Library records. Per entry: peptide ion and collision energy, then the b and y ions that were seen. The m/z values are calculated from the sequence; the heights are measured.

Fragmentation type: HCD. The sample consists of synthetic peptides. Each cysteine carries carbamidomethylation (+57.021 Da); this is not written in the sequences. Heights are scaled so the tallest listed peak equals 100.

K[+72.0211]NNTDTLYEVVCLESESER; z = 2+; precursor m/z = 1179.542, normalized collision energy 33
175.119 = 100 "y1";
315.166 = 78 "b2";
607.268 = 60 "y5";
429.209 = 43 "b3"

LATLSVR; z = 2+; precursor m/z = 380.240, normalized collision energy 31
575.351 = 100 "y5";
646.388 = 44 "y6";
185.128 = 40 "b2";
361.219 = 39 "y3";
474.303 = 25 "y4";
175.119 = 17 "y1";
486.292 = 11 "b5";
286.176 = 6 "b3";
288.179 = 4 "y5^2+";
274.187 = 4 "y2";
237.655 = 2 "y4^2+";
399.260 = 1 "b4"

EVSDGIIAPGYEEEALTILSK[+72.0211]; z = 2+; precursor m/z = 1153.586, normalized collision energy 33
1521.768 = 100 "y13";
1592.805 = 34 "y14";
601.283 = 27 "b6";
488.199 = 25 "b5";
1705.889 = 21 "y15";
761.388 = 17 "y13^2+";
1424.716 = 12 "y12";
229.118 = 12 "b2";
1204.631 = 11 "y10";
714.367 = 8 "b7";
316.150 = 8 "b3"

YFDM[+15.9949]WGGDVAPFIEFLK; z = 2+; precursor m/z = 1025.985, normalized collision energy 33
893.513 = 100 "y7";
426.166 = 77 "b3";
1292.688 = 64 "y12";
536.308 = 38 "y4";
964.550 = 37 "y8";
147.113 = 33 "y1";
407.265 = 32 "y3";
1235.667 = 28 "y11";
1063.619 = 22 "y9";
1478.768 = 22 "y13";
311.139 = 20 "b2";
573.201 = 15 "b4";
260.197 = 13 "y2";
649.392 = 11 "y5"

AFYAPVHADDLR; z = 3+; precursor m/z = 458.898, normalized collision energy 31
288.203 = 100 "y2";
461.741 = 61 "y8^2+";
363.680 = 53 "y6^2+";
726.353 = 35 "y6";
219.113 = 31 "b2";
589.294 = 28 "y5";
497.259 = 26 "y9^2+";
578.791 = 25 "y10^2+";
922.474 = 22 "y8";
413.214 = 16 "y7^2+";
175.119 = 12 "y1";
403.230 = 11 "y3";
825.421 = 9 "y7";
518.257 = 7 "y4";
382.176 = 3 "b3";
652.325 = 1 "y11^2+";
993.511 = 1 "y9";
550.266 = 1 "b5";
786.393 = 1 "b7"

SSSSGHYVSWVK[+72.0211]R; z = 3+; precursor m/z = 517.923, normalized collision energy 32
747.415 = 100 "y5";
689.349 = 83 "y11^2+";
175.071 = 74 "b2";
846.483 = 61 "y6";
1009.547 = 54 "y7";
474.303 = 45 "y3";
660.383 = 41 "y4";
375.235 = 40 "y2";
175.119 = 40 "y1";
573.806 = 26 "y8^2+";
645.833 = 25 "y10^2+";
732.865 = 21 "y12^2+";
602.317 = 10 "y9^2+";
543.216 = 9 "b6";
706.279 = 8 "b7";
805.348 = 7 "b8";
237.655 = 5 "y3^2+";
330.695 = 4 "y4^2+";
892.380 = 3 "b9";
1146.605 = 3 "y8";
262.103 = 3 "b3";
353.643 = 2 "b7^2+";
1203.627 = 1 "y9";
374.211 = 1 "y5^2+";
403.177 = 1 "b8^2+";
1290.659 = 1 "y10";
446.693 = 1 "b9^2+";
188.121 = 1 "y2^2+";
406.157 = 1 "b5"

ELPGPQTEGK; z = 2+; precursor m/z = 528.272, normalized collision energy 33
407.209 = 100 "y8^2+";
813.410 = 47 "y8";
716.357 = 30 "y7";
659.336 = 20 "y6";
330.172 = 13 "y6^2+";
204.134 = 10 "y2";
147.113 = 9 "y1";
434.225 = 7 "y4";
243.134 = 6 "b2";
333.177 = 2 "y3";
397.208 = 2 "b4";
562.283 = 2 "y5";
358.682 = 2 "y7^2+";
463.751 = 1 "y9^2+";
494.261 = 1 "b5"